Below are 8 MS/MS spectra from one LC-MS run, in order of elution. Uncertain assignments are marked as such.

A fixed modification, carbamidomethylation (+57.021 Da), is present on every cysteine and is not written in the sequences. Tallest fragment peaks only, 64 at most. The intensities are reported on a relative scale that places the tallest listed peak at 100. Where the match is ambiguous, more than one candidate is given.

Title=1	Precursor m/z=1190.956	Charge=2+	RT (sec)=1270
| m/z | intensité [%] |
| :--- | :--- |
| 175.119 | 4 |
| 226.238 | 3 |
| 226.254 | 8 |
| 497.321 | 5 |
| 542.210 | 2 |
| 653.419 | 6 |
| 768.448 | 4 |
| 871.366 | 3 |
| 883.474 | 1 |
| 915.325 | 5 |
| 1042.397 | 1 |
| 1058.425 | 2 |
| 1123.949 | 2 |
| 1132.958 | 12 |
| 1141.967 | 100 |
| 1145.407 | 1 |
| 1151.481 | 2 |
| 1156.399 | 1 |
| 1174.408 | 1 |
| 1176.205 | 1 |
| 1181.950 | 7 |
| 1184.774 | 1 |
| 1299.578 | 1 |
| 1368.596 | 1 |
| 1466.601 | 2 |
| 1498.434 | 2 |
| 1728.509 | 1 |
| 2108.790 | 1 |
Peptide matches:
1. APEEDEEDS[Phospho]GDEDDDRPPKR | 99%
Measured neutral mass: 2379.897 Da
Residues whose order the peaks leave open: A1-E3, E4-D5, E6-D8, G10-D13, P17-K19
Fragment assignments:
- parent-H3PO4^2, 1141.967
- parent-H2O^2, 1181.950
- y5, 653.419
- b8, 915.325
- y4, 497.321
- y1, 175.119
- y6, 768.448
- y15-H3PO4^2, 871.366
- y12, 1466.601
- b5, 542.210
- b13, 1498.434
- y7, 883.474
- y17^2, 1042.397
- b19-H3PO4, 2108.790
- y11, 1299.578
- y12-H3PO4, 1368.596
- b11-H3PO4, 1156.399
- b15, 1728.509

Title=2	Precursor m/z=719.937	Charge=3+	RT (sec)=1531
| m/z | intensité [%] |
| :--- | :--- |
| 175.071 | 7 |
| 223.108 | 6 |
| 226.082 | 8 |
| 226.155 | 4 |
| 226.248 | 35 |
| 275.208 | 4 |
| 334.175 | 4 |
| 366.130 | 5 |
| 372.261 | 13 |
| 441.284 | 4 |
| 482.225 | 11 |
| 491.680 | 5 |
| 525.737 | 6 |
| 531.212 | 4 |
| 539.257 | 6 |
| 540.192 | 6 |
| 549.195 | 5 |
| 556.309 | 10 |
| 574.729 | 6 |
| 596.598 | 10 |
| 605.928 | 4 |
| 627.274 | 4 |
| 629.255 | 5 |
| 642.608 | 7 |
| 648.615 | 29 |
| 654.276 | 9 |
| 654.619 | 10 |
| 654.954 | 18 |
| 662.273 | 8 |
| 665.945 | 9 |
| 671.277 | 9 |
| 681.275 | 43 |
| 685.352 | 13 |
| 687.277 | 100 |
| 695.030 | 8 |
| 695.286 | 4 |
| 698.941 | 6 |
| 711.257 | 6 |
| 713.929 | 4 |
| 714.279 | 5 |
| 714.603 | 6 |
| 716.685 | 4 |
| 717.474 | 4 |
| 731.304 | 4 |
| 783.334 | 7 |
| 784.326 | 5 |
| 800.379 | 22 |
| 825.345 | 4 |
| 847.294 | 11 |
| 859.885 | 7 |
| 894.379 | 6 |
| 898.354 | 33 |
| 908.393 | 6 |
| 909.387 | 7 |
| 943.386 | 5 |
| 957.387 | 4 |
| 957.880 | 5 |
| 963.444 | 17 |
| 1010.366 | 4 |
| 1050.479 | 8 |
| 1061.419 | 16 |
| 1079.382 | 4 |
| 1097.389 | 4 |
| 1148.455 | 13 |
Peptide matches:
1. SSS[Phospho]M[Oxidation]KTEYSYDEDS[Phospho]PKK | 90%
2. SSSM[Oxidation]KT[Phospho]EYSYDEDS[Phospho]PKK | 5%
Measured neutral mass: 2156.789 Da
Residues whose order the peaks leave open: S3-E7
Fragment assignments, assuming the first:
- parent-H3PO4^3, 687.277
- y7, 898.354
- y7-H3PO4, 800.379
- y8-H3PO4, 963.444
- y8, 1061.419
- y9, 1148.455
- y3, 372.261
- y6-H3PO4, 685.352
- b7, 847.294
- y8-H3PO4^2, 482.225
- y5-H3PO4, 556.309
- y5, 654.276
- y9-H3PO4, 1050.479
- y14-H3PO4^2, 859.885
- y6, 783.334
- b2, 175.071
- y4, 539.257
- y9-H3PO4^2, 525.737
- b9-H2O^2, 540.192
- y9^2, 574.729
- int(SYD), 366.130
- y15-H3PO4^2, 943.386
- b9^2, 549.195
- b9-H2O, 1079.382
- int(PK), 226.155
- b9, 1097.389
- y8^2, 531.212
- b8, 1010.366
- y2, 275.208
- y4-H3PO4, 441.284
- parent-H2O^3, 713.929

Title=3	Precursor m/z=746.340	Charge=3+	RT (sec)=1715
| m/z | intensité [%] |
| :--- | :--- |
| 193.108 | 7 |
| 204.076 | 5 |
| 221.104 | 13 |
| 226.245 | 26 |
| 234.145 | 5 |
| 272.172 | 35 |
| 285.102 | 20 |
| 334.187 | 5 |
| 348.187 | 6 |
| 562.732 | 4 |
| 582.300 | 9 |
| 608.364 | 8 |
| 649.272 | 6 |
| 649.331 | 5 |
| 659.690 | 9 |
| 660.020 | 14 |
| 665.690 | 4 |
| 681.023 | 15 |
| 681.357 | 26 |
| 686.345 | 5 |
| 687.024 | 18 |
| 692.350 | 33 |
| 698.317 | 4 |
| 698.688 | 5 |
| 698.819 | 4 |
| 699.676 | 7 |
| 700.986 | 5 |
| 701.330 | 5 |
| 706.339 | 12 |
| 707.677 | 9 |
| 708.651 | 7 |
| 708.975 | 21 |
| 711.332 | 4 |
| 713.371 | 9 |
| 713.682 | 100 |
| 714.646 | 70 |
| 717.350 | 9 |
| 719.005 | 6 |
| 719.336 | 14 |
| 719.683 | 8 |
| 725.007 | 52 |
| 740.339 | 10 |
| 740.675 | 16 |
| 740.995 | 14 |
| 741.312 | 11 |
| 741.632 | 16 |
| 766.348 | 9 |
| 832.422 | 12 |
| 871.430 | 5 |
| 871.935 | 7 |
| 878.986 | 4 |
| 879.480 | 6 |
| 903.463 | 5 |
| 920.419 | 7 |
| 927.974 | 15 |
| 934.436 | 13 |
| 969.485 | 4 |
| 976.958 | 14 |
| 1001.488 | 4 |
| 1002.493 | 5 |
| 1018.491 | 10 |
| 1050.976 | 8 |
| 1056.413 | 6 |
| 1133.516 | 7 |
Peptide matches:
1. HM[Oxidation]LSQQTPGTPRT[Phospho]PRT[Phospho]PR | 65%
2. HM[Oxidation]LSQQTPGT[Phospho]PRTPRT[Phospho]PR | 20%
Measured neutral mass: 2235.998 Da
Fragment assignments, assuming the first:
- parent-H3PO4^3, 713.682
- parent-CH4SO^3, 725.007
- y2, 272.172
- b2, 285.102
- parent-H2O^3 M+1, 740.675
- y16-H3PO4^2, 927.974
- y16^2, 976.958
- b2-CH4SO, 221.104
- b16-H3PO4^2, 934.436
- y5, 706.339
- parent-H2O^3, 740.339
- b13-H3PO4^2, 717.350
- y5-H3PO4, 608.364
- y15-H3PO4^2 M+1, 871.935
- y15^2, 920.419
- y15-H3PO4^2, 871.430
- b3-CH4SO, 334.187
- y11-H3PO4^2, 649.331
- y11^2 M+1, 698.819
- y11^2, 698.317
- y17-H3PO4^2, 1001.488

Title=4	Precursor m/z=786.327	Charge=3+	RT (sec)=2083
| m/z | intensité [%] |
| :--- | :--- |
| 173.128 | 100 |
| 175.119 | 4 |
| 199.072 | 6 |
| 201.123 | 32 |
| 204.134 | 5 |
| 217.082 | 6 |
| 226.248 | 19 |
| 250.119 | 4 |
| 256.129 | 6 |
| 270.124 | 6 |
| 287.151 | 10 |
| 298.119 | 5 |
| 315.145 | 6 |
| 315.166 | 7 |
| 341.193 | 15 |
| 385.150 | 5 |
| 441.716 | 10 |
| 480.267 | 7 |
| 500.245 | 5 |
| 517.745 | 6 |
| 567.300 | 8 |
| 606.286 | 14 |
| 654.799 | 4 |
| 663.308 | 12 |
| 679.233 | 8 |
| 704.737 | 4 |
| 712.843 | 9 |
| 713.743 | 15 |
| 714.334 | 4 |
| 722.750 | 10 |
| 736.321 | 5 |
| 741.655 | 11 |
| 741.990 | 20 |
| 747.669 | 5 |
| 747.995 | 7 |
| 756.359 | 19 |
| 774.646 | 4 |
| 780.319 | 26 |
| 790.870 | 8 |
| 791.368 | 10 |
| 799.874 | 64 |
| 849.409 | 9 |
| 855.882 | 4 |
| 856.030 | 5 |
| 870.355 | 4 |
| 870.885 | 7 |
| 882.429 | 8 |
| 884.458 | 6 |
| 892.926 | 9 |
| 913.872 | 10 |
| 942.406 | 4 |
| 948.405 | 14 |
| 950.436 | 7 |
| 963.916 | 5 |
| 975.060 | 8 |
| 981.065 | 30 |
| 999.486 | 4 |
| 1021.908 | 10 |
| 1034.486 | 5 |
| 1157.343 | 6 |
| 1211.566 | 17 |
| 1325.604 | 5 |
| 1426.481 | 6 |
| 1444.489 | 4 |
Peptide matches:
1. QWSESSNSTEATS[Phospho]PAM[Oxidation]SPAHR | 60%
2. QWSESSNSTEAT[Phospho]SPAM[Oxidation]SPAHR | 10%
3. QWSESS[Phospho]NSTEATSPAM[Oxidation]SPAHR | 5%
4. QWSESSNS[Phospho]TEATSPAM[Oxidation]SPAHR | 5%
Measured neutral mass: 2355.959 Da
Fragment assignments, assuming the first:
- parent-H2O^3, 780.319
- y19^2, 1021.908
- y17^2, 913.872
- a2, 287.151
- y8^2, 441.716
- y8, 882.429
- y5, 567.300
- y4, 480.267
- b2, 315.145
- b2-NH3, 298.119
- b3-NH3, 385.150
- y16^2, 870.355
- y1, 175.119
- y6, 714.334

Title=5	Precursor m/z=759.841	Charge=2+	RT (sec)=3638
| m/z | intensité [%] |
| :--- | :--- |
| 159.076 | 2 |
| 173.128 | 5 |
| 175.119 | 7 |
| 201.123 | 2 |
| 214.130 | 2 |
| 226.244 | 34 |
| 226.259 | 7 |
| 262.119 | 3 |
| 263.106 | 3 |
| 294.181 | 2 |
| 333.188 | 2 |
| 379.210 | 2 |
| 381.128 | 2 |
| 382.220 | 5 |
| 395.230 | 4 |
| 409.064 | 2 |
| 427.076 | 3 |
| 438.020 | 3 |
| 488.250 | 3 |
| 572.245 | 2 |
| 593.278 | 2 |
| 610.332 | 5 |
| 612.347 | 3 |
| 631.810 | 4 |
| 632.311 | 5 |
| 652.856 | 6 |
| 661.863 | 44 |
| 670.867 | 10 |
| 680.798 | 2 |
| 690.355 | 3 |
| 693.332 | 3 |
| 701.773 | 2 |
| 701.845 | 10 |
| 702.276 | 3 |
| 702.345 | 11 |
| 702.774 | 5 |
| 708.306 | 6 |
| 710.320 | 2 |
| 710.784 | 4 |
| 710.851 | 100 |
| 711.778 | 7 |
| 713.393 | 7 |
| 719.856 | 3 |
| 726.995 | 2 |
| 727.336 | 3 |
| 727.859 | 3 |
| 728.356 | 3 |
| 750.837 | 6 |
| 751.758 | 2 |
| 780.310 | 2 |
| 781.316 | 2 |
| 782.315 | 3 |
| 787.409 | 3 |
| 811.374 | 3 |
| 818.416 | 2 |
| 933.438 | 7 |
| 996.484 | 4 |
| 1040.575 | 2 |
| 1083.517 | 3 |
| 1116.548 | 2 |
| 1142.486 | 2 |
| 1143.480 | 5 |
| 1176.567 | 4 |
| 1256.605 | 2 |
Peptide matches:
1. GRS[Phospho]VLDTPLS[Phospho]SAR | 85%
2. GRS[Phospho]VLDTPLSS[Phospho]AR | 5%
3. GRS[Phospho]VLDT[Phospho]PLSSAR | 5%
Measured neutral mass: 1517.667 Da
Residues whose order the peaks leave open: G1-R2, V4-L5, P8-S10, S11-A12
Fragment assignments, assuming the first:
- parent-H3PO4^2, 710.851
- y7-H3PO4, 713.393
- y1, 175.119
- b6, 708.306
- parent-H2O^2, 750.837
- b4-H3PO4, 382.220
- b6-H3PO4, 610.332
- y7, 811.374
- y6-H3PO4, 612.347
- y10-H3PO4, 1040.575
- y3, 333.188
- y6, 710.320
- b3, 381.128
- b2, 214.130
- b5, 593.278

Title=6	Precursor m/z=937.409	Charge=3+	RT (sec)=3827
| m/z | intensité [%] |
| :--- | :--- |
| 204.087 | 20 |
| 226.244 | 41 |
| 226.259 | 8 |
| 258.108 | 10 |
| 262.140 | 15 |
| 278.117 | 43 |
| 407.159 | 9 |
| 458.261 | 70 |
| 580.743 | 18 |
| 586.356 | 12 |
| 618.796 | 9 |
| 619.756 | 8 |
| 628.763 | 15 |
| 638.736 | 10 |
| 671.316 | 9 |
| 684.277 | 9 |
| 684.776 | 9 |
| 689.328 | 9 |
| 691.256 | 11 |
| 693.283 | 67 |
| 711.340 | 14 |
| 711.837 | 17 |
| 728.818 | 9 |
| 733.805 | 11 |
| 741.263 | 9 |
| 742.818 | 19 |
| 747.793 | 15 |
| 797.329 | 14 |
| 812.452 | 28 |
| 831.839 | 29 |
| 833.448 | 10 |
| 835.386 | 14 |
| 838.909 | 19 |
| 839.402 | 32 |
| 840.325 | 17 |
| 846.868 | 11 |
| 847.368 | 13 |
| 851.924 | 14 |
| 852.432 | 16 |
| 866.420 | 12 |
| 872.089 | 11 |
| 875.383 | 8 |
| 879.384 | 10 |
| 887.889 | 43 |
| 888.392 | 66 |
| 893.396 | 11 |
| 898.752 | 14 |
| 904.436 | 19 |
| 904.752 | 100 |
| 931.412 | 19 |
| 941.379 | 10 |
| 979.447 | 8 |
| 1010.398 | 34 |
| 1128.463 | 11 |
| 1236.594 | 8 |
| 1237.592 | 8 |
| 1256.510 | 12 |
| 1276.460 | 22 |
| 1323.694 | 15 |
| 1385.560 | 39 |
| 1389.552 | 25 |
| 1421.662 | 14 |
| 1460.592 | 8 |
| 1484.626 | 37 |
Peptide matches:
1. DAACEGHVTS[Phospho]PAIANGSLS[Phospho]PEKPVDK | 95%
Measured neutral mass: 2809.205 Da
Residues whose order the peaks leave open: D1-A2, C4-H7, P11-A12, G16-L18, P20-E21, P23-V24, D25-K26
Fragment assignments:
- parent-H3PO4^3, 904.752
- y4, 458.261
- b10-H3PO4, 1010.398
- y7, 812.452
- b13, 1389.552
- b12, 1276.460
- parent-H2O^3, 931.412
- b8, 840.325
- y13^2 M+1, 711.837
- y16^2 M+1, 852.432
- y2, 262.140
- y13-H3PO4, 1323.694
- y13^2, 711.340
- y16^2, 851.924
- y13, 1421.662
- y5, 586.356
- b9, 941.379
- b12^2, 638.736
- b3, 258.108
- b7, 741.263
- y11^2, 618.796
- b14, 1460.592
- y8, 979.447
- y11, 1236.594
- y11 M+1, 1237.592
- y24^3, 875.383

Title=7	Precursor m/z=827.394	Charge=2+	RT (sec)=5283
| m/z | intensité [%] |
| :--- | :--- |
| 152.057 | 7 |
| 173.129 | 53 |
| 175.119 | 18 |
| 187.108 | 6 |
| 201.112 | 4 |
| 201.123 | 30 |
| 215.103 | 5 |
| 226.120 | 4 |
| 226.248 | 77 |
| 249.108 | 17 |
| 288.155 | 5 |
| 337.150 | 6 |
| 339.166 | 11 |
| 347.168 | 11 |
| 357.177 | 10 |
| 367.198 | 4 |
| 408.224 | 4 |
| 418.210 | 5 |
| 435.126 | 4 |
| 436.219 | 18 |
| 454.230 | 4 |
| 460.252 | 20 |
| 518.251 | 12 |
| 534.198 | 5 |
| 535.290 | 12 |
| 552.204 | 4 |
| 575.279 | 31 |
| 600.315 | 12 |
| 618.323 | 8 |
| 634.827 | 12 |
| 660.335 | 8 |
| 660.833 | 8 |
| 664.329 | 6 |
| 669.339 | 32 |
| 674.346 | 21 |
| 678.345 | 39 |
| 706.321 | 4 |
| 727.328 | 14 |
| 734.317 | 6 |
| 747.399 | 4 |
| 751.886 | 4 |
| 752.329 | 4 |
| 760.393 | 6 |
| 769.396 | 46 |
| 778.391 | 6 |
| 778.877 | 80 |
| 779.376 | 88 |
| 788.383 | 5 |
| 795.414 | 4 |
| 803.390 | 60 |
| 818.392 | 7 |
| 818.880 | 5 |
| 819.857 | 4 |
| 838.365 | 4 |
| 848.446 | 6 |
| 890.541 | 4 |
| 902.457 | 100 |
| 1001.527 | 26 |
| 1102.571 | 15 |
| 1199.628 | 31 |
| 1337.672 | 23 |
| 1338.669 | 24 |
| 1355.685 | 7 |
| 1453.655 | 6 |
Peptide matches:
1. SISS[Phospho]PTVVEVDLGDR | 99%
Measured neutral mass: 1652.773 Da
Residues whose order the peaks leave open: S1-I2, G13-D14
Fragment assignments:
- y8, 902.457
- y7, 803.390
- a2, 173.129
- y13-H3PO4^2, 678.345
- y5, 575.279
- y11, 1199.628
- b2, 201.123
- y9, 1001.527
- y6, 674.346
- y4, 460.252
- y1, 175.119
- y10, 1102.571
- y13^2, 727.328
- y11^2, 600.315
- y12-H3PO4^2, 634.827
- y3, 347.168
- b4-H3PO4, 357.177
- y13-H3PO4, 1355.685
- parent-H2O^2, 818.392
- int(VD-CO), 187.108
- y13, 1453.655
- b7-H2O, 734.317
- int(VD), 215.103
- b5-H2O, 534.198
- parent-NH3^2, 818.880
- b3, 288.155
- b5-H3PO4, 454.230
- b5, 552.204
- b7, 752.329

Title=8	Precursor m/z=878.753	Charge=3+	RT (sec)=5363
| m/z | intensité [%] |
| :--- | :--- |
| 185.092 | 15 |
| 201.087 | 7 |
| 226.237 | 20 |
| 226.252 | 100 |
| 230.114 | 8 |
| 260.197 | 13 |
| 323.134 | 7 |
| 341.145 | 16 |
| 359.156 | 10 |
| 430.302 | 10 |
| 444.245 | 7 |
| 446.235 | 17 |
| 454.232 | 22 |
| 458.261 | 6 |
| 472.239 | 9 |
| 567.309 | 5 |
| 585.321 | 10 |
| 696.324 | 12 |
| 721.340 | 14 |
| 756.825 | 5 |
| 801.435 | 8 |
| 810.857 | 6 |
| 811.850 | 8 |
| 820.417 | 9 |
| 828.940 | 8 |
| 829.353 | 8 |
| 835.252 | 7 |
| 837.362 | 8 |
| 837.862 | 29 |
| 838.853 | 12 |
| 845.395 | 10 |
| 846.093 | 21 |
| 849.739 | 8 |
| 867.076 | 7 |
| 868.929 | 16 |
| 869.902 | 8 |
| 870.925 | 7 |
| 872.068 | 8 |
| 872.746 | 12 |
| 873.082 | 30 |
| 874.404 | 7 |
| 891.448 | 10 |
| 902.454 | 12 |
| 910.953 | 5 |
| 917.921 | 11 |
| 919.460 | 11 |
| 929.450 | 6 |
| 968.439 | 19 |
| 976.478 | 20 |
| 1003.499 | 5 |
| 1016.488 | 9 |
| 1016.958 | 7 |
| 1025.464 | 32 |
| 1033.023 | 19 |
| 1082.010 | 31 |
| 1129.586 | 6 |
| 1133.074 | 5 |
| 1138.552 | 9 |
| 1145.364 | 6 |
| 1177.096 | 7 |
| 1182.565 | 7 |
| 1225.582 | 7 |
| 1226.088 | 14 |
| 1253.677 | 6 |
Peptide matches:
1. SPSSILNTSS[Phospho]ASVSSYIRPSSPSSR | 20%
2. SPSSILNTSSASVSS[Phospho]YIRPSSPSSR | 15%
3. SPSSILNTSSASVS[Phospho]SYIRPSSPSSR | 15%
4. SPSSILNTSSAS[Phospho]VSSYIRPSSPSSR | 15%
Measured neutral mass: 2633.237 Da
Fragment assignments, assuming the first:
- y19^2, 1025.464
- y20^2, 1082.010
- parent-NH3^3, 873.082
- b5-H2O, 454.232
- parent-H3PO4^3, 846.093
- y19-H3PO4^2, 976.478
- y18^2, 968.439
- y20-H3PO4^2, 1033.023
- y4, 446.235
- b4-H2O, 341.145
- y17-H3PO4^2, 868.929
- b2, 185.092
- y23^2 M+1, 1226.088
- parent-H2O^3, 872.746
- y17^2, 917.921
- y18-H3PO4^2, 919.460
- b4, 359.156
- b6, 585.321
- y21^2, 1138.552
- b5, 472.239
- y24^3, 849.739
- y23^2, 1225.582
- a5, 444.245
- y19-NH3^2, 1016.958
- y16^2, 874.404
- b6-H2O, 567.309
- y22-H3PO4^2, 1133.074

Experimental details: The sample originates from Arabidopsis thaliana. Sample conditions: strain: Col-0; genotype: wild type; material: root; treatment: abscisic acid (ABA); dose: 50 µM; time: 0 min; extract: phosphopeptide enrichment (HAMMOC). Proteolysis was carried out with trypsin. The fragmentation method was HCD, and the measurements were made on Q Exactive.